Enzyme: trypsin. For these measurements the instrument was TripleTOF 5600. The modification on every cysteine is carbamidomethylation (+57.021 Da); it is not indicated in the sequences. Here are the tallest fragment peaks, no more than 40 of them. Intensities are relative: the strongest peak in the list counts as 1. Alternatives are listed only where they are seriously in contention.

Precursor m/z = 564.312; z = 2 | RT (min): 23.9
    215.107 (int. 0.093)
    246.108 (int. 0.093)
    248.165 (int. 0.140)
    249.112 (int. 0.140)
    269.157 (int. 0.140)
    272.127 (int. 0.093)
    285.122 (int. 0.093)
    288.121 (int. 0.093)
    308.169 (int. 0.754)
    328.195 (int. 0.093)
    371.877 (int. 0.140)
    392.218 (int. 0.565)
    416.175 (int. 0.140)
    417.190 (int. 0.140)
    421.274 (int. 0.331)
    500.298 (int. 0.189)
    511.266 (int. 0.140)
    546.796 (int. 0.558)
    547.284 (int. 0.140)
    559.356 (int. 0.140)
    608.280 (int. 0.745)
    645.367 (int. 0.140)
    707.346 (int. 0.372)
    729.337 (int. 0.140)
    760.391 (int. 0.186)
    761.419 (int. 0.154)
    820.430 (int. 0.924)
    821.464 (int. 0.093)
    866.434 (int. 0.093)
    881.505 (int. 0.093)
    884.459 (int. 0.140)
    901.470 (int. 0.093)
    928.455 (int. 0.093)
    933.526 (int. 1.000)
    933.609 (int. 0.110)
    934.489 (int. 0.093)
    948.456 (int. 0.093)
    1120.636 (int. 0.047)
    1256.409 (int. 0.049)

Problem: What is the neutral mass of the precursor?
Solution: Result 1126.609 Da; calc: (m/z − 1.00728) × 2.

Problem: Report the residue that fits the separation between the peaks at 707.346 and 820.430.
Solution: The gap equals 113.084 and corresponds to leucine or isoleucine (L/I), which has a residue mass of 113.084.

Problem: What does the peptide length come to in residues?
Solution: Its length is 11 residues.

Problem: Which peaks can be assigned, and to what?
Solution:
ion	m/z
y(2)	248.165
y(4)	392.218
y(6)	608.280
y(7)	707.346
y(8)	820.430
y(9)	933.526
b(3)	308.169
internal SGT	246.108

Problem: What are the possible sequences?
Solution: GHLLVSESGTK - high

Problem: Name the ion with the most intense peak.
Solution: The signal at m/z 933.526 is annotated y(9): the last 9 residues (LLVSESGTK), charge 1+.

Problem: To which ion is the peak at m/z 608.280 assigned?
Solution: It is y(6) at m/z 608.280: the last 6 residues (SESGTK), charge 1+.

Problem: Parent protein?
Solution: Soluble calcium-activated nucleotidase 1 (LOC110487067, A0A8C7VLI7), residues 158 to 168; it is shared, with other genes numbering 2.